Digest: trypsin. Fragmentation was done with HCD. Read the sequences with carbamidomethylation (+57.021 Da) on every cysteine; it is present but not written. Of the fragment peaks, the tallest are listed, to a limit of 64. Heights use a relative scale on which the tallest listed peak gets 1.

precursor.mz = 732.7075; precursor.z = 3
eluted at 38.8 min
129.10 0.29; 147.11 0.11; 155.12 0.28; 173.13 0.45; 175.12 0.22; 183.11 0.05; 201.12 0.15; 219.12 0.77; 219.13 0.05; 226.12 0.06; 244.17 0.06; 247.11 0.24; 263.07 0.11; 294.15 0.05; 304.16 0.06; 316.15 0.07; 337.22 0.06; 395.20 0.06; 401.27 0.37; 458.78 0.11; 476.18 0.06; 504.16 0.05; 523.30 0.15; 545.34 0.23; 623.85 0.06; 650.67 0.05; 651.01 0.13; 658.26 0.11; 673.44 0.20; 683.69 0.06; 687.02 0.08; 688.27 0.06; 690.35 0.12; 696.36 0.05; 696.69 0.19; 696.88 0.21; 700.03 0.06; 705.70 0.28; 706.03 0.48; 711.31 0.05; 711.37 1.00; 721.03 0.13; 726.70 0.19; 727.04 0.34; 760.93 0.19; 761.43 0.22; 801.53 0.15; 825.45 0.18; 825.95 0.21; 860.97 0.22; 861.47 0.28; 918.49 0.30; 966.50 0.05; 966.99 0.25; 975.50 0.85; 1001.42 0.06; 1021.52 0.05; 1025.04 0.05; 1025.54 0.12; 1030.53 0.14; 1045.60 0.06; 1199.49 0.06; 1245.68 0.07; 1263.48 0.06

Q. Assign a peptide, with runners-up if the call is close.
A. M[Oxidation]VNDAEKFAEEDKKLKER, probability 99%

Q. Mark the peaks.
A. 175.12 -> y1, 183.11 -> b2-CH4SO, 219.12 -> a2, 247.11 -> b2, 304.16 -> y2, 337.22 -> y5++, 401.27 -> y6++, 458.78 -> y7++, 476.18 -> b4, 523.30 -> y8++, 545.34 -> y4, 650.67 -> y16+++, 658.26 -> b6-H2O, 673.44 -> y5, 683.69 -> y17+++, 696.88 -> y11++, 711.37 -> p-CH4SO+++, 726.70 -> p-H2O+++, 727.04 -> p-H2O+++ iso1, 760.93 -> y12++, 761.43 -> y12++ iso1, 801.53 -> y6, 825.45 -> y13++, 825.95 -> y13++ iso1, 860.97 -> y14++, 861.47 -> y14++ iso1, 918.49 -> y15++, 966.50 -> y16-H2O++, 966.99 -> y16-NH3++, 975.50 -> y16++, 1025.04 -> y17++, 1025.54 -> y17++ iso1, 1045.60 -> y8, 1245.68 -> y10